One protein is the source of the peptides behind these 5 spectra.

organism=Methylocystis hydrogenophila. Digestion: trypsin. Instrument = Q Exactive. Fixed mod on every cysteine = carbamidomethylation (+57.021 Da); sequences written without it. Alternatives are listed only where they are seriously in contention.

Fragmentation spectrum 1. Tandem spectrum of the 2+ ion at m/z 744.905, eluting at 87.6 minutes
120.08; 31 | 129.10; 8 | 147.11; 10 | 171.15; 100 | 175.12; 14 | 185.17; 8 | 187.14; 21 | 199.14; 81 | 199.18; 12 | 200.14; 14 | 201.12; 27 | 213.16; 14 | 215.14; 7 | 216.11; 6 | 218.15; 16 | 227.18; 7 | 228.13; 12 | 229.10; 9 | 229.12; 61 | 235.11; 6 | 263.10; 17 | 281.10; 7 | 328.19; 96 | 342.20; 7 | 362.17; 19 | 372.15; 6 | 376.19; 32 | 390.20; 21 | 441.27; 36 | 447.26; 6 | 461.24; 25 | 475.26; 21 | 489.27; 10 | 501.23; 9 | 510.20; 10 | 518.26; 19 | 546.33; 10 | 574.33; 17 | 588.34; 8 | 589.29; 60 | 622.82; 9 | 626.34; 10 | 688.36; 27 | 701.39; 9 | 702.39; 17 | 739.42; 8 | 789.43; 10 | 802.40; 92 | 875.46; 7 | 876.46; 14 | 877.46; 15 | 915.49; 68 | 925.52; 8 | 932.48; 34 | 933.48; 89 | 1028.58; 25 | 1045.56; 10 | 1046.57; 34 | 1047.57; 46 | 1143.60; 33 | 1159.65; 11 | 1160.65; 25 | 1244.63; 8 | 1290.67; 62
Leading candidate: VVFDLINVAQGDAK
ID confidence: 0.99
Lower-ranked matches: none found
Peak labels: 120.08 (immonium F); 129.10 (y1-H2O); 147.11 (y1); 171.15 (a2); 199.14 (b2); 199.18 (internal LI-CO); 200.14 (y2-H2O); 201.12 (y2-NH3); 218.15 (y2); 227.18 (internal LI); 228.13 (internal IN); 235.11 (internal FD-CO); 263.10 (internal FD); 342.20 (internal DLI); 362.17 (internal VFD); 372.15 (internal AQGD); 376.19 (internal FDL); 390.20 (y4); 461.24 (b4); 475.26 (internal VFDL); 489.27 (internal FDLI); 501.23 (y5-NH3); 518.26 (y5); 546.33 (a5); 574.33 (b5); 589.29 (y6); 688.36 (y7); 802.40 (y8); 915.49 (y9); 1028.58 (y10); 1143.60 (y11); 1290.67 (y12)
Likely also present: DIVLIGSSGAELGVR [z=2] - 175.12 (y1); 229.12 (b2); 328.19 (b3); 441.27 (b4); 701.39 (y7); 875.46 (y9); 932.48 (y10); 1045.56 (y11)

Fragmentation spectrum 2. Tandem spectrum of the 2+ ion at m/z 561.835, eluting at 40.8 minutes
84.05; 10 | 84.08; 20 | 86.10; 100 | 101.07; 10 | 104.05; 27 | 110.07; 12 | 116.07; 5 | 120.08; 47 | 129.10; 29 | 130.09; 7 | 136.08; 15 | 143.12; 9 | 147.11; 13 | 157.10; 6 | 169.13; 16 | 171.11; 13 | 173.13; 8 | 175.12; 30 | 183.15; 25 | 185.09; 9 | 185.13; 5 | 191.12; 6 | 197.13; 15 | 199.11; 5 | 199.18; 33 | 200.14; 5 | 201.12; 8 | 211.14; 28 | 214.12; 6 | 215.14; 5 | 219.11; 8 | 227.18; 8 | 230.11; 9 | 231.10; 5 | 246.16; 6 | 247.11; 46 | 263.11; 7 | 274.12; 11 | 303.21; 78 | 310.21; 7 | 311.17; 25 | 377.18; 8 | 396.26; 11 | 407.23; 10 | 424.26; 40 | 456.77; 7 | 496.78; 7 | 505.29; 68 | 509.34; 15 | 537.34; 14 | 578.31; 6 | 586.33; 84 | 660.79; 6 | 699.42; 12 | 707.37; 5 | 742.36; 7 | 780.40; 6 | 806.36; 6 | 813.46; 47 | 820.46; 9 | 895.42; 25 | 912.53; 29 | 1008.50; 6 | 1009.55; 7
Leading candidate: LPVNIPADKR
ID confidence: 0.99
Lower-ranked matches: none found
Peak labels: 84.08 (immonium K-NH3); 86.10 (immonium L/I); 169.13 (internal PV-CO); 175.12 (y1); 183.15 (a2); 197.13 (internal PV); 211.14 (b2); 214.12 (internal VN); 303.21 (y2); 310.21 (b3); 311.17 (internal PVN); 396.26 (a4); 407.23 (y7(2+)); 424.26 (b4); 456.77 (y8(2+)); 496.78 (y9-NH3(2+)); 505.29 (y9(2+)); 509.34 (a5); 537.34 (b5); 586.33 (y5); 699.42 (y6); 813.46 (y7); 820.46 (b8); 912.53 (y8)

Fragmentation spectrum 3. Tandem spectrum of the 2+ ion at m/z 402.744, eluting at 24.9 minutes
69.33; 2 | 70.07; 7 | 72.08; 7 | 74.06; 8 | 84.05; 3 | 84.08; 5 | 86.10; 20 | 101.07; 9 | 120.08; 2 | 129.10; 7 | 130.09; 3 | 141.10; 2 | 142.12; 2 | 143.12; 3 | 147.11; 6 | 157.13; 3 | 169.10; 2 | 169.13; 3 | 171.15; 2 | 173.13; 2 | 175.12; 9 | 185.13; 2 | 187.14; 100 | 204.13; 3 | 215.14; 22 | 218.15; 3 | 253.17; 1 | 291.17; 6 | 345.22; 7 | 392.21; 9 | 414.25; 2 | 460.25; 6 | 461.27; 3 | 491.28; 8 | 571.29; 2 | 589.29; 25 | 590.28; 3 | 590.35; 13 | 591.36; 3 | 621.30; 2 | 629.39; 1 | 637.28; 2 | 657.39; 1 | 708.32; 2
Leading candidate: TLVVTSGK
ID confidence: 0.99
Lower-ranked matches: none found
Peak labels: 72.08 (immonium V); 74.06 (a1); 84.08 (immonium K-NH3); 86.10 (immonium L/I); 129.10 (y1-H2O); 130.09 (y1-NH3); 147.11 (y1); 187.14 (a2); 204.13 (y2); 215.14 (b2); 291.17 (y3); 392.21 (y4); 491.28 (y5); 590.35 (y6)

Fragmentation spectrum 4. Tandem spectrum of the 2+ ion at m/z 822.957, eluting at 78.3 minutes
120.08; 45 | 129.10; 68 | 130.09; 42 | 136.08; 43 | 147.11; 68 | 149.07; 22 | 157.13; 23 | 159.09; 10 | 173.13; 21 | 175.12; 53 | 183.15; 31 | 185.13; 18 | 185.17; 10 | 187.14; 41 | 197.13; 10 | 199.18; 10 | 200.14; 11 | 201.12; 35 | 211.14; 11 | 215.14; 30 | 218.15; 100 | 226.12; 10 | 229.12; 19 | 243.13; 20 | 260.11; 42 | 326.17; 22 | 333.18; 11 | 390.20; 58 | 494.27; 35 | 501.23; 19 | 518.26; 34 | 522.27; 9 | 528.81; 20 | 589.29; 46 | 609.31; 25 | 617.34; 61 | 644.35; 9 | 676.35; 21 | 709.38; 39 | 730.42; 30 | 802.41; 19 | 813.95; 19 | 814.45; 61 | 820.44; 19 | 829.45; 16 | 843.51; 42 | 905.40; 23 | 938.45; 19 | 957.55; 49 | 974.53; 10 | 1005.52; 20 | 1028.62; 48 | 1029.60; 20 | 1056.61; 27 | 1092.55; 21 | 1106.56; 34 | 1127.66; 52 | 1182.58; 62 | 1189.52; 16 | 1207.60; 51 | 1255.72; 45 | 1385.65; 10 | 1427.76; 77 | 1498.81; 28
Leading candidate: RVVFDLINVAQGDAK
ID confidence: 0.99
Lower-ranked matches: none found
Peak labels: 120.08 (immonium F); 129.10 (y1-H2O); 130.09 (y1-NH3); 147.11 (y1); 200.14 (y2-H2O); 201.12 (y2-NH3); 218.15 (y2); 229.12 (internal DL); 333.18 (y3); 390.20 (y4); 501.23 (y5-NH3); 518.26 (y5); 528.81 (b9(2+)); 589.29 (y6); 617.34 (b5); 730.42 (b6); 802.41 (y8); 813.95 (parent-H2O(2+)); 814.45 (parent-NH3(2+)); 843.51 (b7); 957.55 (b8); 1056.61 (b9); 1127.66 (b10); 1255.72 (b11); 1427.76 (b13); 1498.81 (b14)

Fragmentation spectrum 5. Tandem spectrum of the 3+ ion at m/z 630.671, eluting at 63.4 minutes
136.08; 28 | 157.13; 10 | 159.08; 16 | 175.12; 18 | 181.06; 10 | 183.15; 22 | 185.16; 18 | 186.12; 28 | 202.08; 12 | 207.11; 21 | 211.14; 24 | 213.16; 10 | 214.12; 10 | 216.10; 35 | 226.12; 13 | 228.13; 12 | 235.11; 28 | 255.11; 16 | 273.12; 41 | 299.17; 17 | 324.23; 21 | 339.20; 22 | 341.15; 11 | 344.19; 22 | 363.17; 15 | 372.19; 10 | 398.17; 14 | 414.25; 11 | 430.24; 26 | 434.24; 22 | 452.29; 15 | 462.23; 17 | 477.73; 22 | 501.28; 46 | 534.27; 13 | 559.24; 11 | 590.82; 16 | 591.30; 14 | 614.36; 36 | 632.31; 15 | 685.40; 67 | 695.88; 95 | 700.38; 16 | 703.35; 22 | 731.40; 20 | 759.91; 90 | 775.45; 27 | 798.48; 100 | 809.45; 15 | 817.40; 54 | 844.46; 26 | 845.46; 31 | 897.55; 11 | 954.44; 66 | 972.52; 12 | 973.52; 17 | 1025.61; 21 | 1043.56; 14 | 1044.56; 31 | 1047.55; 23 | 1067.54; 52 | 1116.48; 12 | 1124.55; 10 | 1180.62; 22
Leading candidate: ASNVGAPIILHNAMSPAAR
ID confidence: 0.99
Lower-ranked matches: none found
Peak labels: 159.08 (b2); 175.12 (y1); 226.12 (internal GAP); 228.13 (internal VGA); 255.11 (b3-H2O); 273.12 (b3); 324.23 (internal PII); 339.20 (internal GAPI); 344.19 (a4); 372.19 (b4); 414.25 (y4); 477.73 (y9(2+)); 501.28 (y5); 534.27 (y10(2+)); 590.82 (y11(2+)); 632.31 (y6); 695.88 (y13(2+)); 703.35 (y7); 731.40 (y14(2+)); 759.91 (y15(2+)); 809.45 (y16(2+)); 817.40 (y8); 1067.54 (y10); 1180.62 (y11)

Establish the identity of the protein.
Septum site-determining protein MinD (minD, A0A3G8M882, Methylocystis rosea).

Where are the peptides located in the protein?
TLVVTSGK (4-11), RVVFDLINVAQGDAK (55-69), VVFDLINVAQGDAK (56-69), ASNVGAPIILHNAMSPAAR (218-236), LPVNIPADKR (250-259).

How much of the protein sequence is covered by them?
Together they cover 52 out of 271 residues (19%).